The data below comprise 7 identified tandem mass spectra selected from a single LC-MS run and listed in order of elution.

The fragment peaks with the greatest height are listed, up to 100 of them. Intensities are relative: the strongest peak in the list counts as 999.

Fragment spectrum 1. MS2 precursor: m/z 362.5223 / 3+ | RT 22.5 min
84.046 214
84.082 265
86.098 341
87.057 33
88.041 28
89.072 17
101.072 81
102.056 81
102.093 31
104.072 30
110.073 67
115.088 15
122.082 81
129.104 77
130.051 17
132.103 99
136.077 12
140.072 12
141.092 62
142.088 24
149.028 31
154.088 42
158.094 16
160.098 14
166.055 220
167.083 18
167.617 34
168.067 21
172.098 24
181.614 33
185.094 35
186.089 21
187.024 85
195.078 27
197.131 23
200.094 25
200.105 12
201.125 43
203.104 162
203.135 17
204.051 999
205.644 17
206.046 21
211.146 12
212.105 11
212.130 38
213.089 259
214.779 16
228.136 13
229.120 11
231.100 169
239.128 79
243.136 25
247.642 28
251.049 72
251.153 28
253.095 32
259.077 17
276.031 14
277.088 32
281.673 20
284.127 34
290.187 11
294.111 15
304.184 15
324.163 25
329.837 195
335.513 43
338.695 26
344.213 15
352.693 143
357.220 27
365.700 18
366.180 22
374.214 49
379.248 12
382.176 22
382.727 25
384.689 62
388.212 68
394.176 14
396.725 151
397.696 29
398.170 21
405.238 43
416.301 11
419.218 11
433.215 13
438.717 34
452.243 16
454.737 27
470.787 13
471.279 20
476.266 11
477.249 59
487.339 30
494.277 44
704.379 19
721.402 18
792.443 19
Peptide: KLHDINAQM(ox)
Match confidence: confident, 99%
From protein: AP-2 complex subunit beta (AP2B1, P63010); Organism: Homo sapiens
What each peak is:
Q-NH3 immonium: 84.046
K-NH3 immonium: 84.082
L/I immonium: 86.098
N immonium: 87.057
D immonium: 88.041
Q immonium: 101.072
y(1)-CH4SO: 102.056
H immonium: 110.073
y(1): 166.055
b(3)-NH3++: 181.614
b(4)-NH3++: 239.128
b(4)++: 247.642
y(2)-NH3: 277.088
y(2): 294.111
b(5)++: 304.184
b(6)-NH3++: 352.693
internal LHD: 366.180
b(3): 379.248
b(7)-NH3++: 388.212
b(7)++: 396.725
b(8)-NH3++: 452.243
b(4)-H2O: 476.266
b(4)-NH3: 477.249
b(4): 494.277
b(6)-NH3: 704.379
b(6): 721.402
b(7): 792.443

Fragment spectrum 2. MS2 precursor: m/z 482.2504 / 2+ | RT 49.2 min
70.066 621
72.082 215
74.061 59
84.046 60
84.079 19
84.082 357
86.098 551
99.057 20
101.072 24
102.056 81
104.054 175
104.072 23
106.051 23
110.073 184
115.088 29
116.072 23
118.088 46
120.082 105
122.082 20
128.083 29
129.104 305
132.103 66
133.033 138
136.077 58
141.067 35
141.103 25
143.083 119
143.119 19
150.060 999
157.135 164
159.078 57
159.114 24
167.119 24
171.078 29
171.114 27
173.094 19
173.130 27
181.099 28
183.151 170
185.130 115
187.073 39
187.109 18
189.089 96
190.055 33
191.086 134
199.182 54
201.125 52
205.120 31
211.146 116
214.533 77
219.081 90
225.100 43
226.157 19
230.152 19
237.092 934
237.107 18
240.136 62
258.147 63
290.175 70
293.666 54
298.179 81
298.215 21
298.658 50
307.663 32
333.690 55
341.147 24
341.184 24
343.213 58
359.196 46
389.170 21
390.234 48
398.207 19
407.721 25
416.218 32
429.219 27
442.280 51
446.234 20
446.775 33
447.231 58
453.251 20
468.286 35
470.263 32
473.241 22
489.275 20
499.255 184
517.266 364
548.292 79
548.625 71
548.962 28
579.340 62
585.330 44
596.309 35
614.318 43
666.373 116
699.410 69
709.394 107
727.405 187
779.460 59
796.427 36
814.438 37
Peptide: KETGTPISM
Match confidence: confident, 99%
From protein: DNA polymerase alpha catalytic subunit (POLA1, P09884); Organism: Homo sapiens
What each peak is:
P immonium: 70.066
T immonium: 74.061
E-H2O immonium: 84.046
K-NH3 immonium: 84.082
L/I immonium: 86.098
E immonium: 102.056
M immonium: 104.054
internal TG-H2O: 141.067
y(1): 150.060
internal TG: 159.078
internal IS-CO: 173.130
internal PI-CO: 183.151
internal IS: 201.125
internal PI: 211.146
y(2)-H2O: 219.081
a(2): 230.152
y(2): 237.092
b(2)-H2O: 240.136
b(2): 258.147
internal PIS: 298.179
b(6)-H2O++: 298.658
b(6)++: 307.663
b(3)-H2O: 341.184
b(3): 359.196
internal ETGT: 389.170
b(4)-H2O: 398.207
b(8)++: 407.721
b(4): 416.218
y(4)-H2O: 429.219
y(4): 447.231
precursor-H2O++: 473.241
a(5): 489.275
b(5)-H2O: 499.255
b(5): 517.266
b(6)-H2O: 596.309
b(6): 614.318
a(7): 699.410
b(7)-H2O: 709.394
b(7): 727.405
b(8)-H2O: 796.427
b(8): 814.438

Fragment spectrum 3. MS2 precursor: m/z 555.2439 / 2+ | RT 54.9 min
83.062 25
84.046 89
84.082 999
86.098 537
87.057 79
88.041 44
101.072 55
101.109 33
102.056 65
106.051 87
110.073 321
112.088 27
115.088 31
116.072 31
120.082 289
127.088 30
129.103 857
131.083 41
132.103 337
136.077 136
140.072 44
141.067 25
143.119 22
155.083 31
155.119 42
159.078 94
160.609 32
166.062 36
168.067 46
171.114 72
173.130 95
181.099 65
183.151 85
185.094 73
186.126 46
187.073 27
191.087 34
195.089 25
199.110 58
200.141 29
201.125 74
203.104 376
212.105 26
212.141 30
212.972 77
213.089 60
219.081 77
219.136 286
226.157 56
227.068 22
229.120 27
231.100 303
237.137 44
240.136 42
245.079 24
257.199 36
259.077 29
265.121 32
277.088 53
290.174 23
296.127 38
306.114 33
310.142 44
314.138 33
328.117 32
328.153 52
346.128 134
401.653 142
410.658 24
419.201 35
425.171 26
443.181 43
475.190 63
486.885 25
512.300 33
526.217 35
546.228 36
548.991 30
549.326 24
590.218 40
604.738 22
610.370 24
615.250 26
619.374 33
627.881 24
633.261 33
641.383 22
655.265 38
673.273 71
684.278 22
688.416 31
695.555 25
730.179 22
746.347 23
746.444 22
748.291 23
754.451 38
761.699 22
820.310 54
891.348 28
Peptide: TEDPTEM(ox)ASL
Match confidence: confident, 99%
From protein: Protein FAM174C (FAM174C, Q9BVV8); Organism: Homo sapiens
What each peak is:
E-H2O immonium: 84.046
L/I immonium: 86.098
D immonium: 88.041
E immonium: 102.056
y(1): 132.103
y(2)-H2O: 201.125
a(2): 203.104
b(2)-H2O: 213.089
y(2): 219.136
b(2): 231.100
y(3): 290.174
internal DPT-H2O: 296.127
internal M(ox)AS: 306.114
internal PTE-H2O: 310.142
internal DPT: 314.138
b(3)-H2O: 328.117
internal PTE: 328.153
b(3): 346.128
y(4)-H2O: 419.201
b(4)-H2O: 425.171
b(4): 443.181
internal PTEM(ox): 475.190
b(5)-H2O: 526.217
internal PTEM(ox)A: 546.228
internal PTEM(ox)AS: 633.261
b(6)-H2O: 655.265
b(6): 673.273
y(7)-H2O: 746.347
b(7): 820.310
b(8): 891.348

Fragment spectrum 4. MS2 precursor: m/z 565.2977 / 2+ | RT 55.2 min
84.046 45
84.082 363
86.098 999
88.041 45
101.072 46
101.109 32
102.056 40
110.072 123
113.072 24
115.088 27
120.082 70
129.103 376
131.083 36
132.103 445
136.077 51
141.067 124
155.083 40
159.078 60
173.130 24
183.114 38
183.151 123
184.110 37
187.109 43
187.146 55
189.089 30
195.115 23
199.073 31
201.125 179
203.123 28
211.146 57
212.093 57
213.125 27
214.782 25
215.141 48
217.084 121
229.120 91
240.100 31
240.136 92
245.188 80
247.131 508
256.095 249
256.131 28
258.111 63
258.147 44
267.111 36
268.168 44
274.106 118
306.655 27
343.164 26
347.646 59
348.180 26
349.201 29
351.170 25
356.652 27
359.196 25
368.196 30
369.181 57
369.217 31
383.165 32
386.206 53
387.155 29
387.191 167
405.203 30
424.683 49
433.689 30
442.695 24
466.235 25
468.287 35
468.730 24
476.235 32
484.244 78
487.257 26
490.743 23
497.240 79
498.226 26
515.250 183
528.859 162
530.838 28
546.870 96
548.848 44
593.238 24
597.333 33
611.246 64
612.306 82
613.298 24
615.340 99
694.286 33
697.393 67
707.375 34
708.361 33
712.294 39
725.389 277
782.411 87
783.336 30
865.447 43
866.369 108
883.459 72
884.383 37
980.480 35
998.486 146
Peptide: KEQEPIGTDL
Match confidence: confident, 99%
From protein: Myb-related protein B (MYBL2, P10244); Organism: Homo sapiens
What each peak is:
E-H2O immonium: 84.046
K-NH3 immonium: 84.082
L/I immonium: 86.098
D immonium: 88.041
Q immonium: 101.072
a(1): 101.109
E immonium: 102.056
internal GT-CO: 131.083
y(1): 132.103
internal GT-H2O: 141.067
internal GT: 159.078
internal PI-CO: 183.151
internal TD-CO: 189.089
internal TD-H2O: 199.073
internal PI: 211.146
internal TD: 217.084
y(2)-H2O: 229.120
internal EQ-H2O: 240.100
b(2)-H2O: 240.136
y(2): 247.131
internal GTD-H2O: 256.095
internal EQ: 258.111
b(2): 258.147
internal PIG: 268.168
internal GTD: 274.106
b(5)++: 306.655
y(3): 348.180
b(3)-H2O: 368.196
b(3)-NH3: 369.181
internal PIGT: 369.217
b(3): 386.206
internal EQE: 387.155
y(4)-H2O: 387.191
y(4): 405.203
internal PIGTD: 484.244
a(4): 487.257
b(9)-H2O++: 490.743
b(4)-H2O: 497.240
b(4)-NH3: 498.226
b(4): 515.250
y(6)-H2O: 597.333
b(5): 612.306
y(6): 615.340
a(6): 697.393
b(6)-H2O: 707.375
b(6)-NH3: 708.361
b(6): 725.389
b(7): 782.411
b(8)-H2O: 865.447
b(8): 883.459
b(9)-H2O: 980.480
b(9): 998.486

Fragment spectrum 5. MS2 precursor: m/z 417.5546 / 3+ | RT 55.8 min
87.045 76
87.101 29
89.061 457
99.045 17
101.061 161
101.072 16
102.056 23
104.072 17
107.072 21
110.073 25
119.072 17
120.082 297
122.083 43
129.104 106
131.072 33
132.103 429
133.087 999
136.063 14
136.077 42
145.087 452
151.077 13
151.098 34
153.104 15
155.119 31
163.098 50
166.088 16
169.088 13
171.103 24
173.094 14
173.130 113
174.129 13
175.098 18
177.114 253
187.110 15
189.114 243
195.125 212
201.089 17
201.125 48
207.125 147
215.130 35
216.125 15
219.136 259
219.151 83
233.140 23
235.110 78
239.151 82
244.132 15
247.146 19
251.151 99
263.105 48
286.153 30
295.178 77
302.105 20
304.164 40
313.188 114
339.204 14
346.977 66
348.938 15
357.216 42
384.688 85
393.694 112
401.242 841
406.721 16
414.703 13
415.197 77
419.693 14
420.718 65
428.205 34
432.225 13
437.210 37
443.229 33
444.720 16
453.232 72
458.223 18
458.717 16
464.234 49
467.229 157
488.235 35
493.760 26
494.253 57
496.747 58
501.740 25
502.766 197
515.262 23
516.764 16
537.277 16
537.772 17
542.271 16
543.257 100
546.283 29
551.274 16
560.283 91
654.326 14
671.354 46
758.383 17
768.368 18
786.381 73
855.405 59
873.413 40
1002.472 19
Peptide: REEQKDFVSL
Match confidence: confident, 99%
From protein: Serine palmitoyltransferase 2 (SPTLC2, O15270); Organism: Homo sapiens
What each peak is:
Q immonium: 101.072
E immonium: 102.056
F immonium: 120.082
y(1): 132.103
y(2)-H2O: 201.125
y(2): 219.136
b(2): 286.153
b(6)-H2O++: 384.688
b(6)++: 393.694
b(3): 415.197
b(7)-H2O++: 458.223
b(7)-NH3++: 458.717
b(7)++: 467.229
a(4): 515.262
b(8)++: 516.764
b(4): 543.257
b(9)-H2O++: 551.274
b(9)++: 560.283
b(5)-NH3: 654.326
b(5): 671.354
a(6): 758.383
b(6)-H2O: 768.368
b(6): 786.381

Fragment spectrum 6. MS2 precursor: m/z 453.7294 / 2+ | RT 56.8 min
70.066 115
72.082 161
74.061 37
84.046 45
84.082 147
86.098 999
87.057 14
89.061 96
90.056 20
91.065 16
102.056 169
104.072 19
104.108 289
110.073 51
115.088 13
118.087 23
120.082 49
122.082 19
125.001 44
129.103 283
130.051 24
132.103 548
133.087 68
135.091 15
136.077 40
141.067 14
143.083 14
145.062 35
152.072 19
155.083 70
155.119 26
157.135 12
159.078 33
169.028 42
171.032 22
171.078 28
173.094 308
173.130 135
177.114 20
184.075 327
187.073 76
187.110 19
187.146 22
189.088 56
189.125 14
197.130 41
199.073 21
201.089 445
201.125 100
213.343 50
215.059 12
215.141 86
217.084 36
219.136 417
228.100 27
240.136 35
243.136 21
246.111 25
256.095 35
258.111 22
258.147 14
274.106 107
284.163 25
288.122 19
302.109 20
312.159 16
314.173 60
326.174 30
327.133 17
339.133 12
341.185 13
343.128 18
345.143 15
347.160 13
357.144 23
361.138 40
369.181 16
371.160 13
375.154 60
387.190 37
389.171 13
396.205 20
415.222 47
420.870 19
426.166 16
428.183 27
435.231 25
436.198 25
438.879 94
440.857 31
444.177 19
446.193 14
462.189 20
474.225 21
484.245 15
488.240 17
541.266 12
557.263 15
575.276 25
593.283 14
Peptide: AEITSGESL
Match confidence: confident, 98%
From protein: RING finger protein 215 (RNF215, Q9Y6U7); Organism: Homo sapiens
What each peak is:
T immonium: 74.061
E-H2O immonium: 84.046
L/I immonium: 86.098
E immonium: 102.056
y(1): 132.103
internal SG: 145.062
internal GE-CO: 159.078
internal TS-H2O: 171.078
a(2): 173.094
internal GE: 187.073
internal IT-CO: 187.146
internal TS: 189.088
internal IT-H2O: 197.130
internal ES-H2O: 199.073
b(2): 201.089
y(2)-H2O: 201.125
internal IT: 215.141
internal ES: 217.084
y(2): 219.136
internal TSG-H2O: 228.100
internal EI: 243.136
internal TSG: 246.111
internal SGE-H2O: 256.095
internal SGE: 274.106
b(3): 314.173
internal SGES: 361.138
internal TSGE: 375.154
y(4)-H2O: 387.190
b(4): 415.222
y(5)-H2O: 474.225
b(5)-H2O: 484.245
b(6)-H2O: 541.266
y(6)-H2O: 575.276
y(6): 593.283

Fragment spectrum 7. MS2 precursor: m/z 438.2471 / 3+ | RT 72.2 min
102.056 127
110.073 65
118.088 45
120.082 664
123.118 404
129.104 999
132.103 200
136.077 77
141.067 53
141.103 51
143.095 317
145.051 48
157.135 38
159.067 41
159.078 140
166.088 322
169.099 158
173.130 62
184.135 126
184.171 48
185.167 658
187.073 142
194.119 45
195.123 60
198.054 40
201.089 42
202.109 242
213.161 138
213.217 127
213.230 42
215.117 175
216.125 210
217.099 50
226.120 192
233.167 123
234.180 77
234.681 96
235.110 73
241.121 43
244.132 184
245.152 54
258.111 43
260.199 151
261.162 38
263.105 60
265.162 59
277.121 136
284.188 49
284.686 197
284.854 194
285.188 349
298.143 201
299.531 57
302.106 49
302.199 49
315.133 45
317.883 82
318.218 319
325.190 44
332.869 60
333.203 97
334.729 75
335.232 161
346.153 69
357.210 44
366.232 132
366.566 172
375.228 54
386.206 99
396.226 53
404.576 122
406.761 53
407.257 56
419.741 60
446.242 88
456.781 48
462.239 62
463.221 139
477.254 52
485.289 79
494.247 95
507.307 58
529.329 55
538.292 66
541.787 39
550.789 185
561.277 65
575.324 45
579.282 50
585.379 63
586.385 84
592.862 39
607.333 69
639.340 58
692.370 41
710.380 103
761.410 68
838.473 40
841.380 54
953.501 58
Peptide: VLFDKATYDKL
Match confidence: confident, 99%
From protein: Small ribosomal subunit protein eS25 (RPS25, P62851); Organism: Homo sapiens
What each peak is:
F immonium: 120.082
y(1): 132.103
Y immonium: 136.077
a(2): 185.167
b(2): 213.161
y(2): 260.199
y(3)-H2O: 357.210
y(3): 375.228
y(7)++: 419.741
internal FDKA: 462.239
y(8)++: 477.254
y(4): 538.292
y(9)-H2O++: 541.787
y(9)++: 550.789
y(10)++: 607.333
y(5): 639.340
y(6)-H2O: 692.370
y(6): 710.380
y(7): 838.473
y(8): 953.501

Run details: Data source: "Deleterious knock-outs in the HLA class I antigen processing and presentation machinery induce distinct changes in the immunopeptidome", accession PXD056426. Material from Homo sapiens was analysed. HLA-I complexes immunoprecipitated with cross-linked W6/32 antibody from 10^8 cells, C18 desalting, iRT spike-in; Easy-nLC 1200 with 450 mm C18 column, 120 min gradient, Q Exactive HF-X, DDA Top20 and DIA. Conditions of this sample: strain: HAP1; material: cultured cells; extract: HLA class I immunopeptides (W6/32 immunoprecipitation). Proteolytic digestion was not part of the sample preparation. Fragmentation method: HCD.